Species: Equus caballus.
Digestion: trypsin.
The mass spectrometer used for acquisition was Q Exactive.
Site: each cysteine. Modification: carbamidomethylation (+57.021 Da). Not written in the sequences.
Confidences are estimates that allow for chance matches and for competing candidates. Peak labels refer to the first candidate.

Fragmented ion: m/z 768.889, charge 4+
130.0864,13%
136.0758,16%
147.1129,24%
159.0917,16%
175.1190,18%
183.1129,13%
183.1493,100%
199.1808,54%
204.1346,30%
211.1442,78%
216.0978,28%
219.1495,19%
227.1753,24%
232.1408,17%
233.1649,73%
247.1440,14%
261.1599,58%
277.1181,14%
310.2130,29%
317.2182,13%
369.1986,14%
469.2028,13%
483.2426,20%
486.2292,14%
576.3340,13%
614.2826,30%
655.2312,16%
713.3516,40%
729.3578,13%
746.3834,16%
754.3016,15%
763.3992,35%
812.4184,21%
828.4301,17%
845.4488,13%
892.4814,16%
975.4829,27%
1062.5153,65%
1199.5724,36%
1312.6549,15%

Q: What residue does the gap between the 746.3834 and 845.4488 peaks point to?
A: Measured gap 99.0654 versus residue mass 99.0684: a match to valine (V).

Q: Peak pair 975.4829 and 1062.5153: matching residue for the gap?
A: A difference of 87.0324 is observed; it matches serine (S), residue mass 87.0320.

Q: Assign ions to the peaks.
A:
* 175.1190 = y1 +R
* 232.1408 = y2 +G
* 369.1986 = y3 +H
* 483.2426 = y4 +N
* 614.2826 = y5 +M
* 713.3516 = y6 +V
* 812.4184 = y7 +V
* 975.4829 = y8 +Y
* 1062.5153 = y9 +S
* 1199.5724 = y10 +H
* 1312.6549 = y11 +L
* 261.1599 = b2 +IF
* 746.3834 = b7
* 845.4488 = b8 +V
* 729.3578 = b7-NH3
* 828.4301 = b8-NH3
* 233.1649 = a2
* 183.1493 = internal PI-CO
* 211.1442 = internal PI
* 216.0978 = internal SQ
* 219.1495 = internal FV-CO
* 247.1440 = internal FV
* 277.1181 = internal FE
* 310.2130 = internal VPI
* 136.0758 = Y immonium

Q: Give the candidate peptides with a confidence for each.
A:
  IFVGNSQVPIVFENTDLHSYVVMNHGR | 99%

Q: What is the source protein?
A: Nidogen-1 (NID1, F6XH19), residues 461 to 487.

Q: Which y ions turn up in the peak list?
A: y1, y2, y3, y4, y5, y6, y7, y8, y9, y10 and y11.

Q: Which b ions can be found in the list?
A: b2, b7 and b8.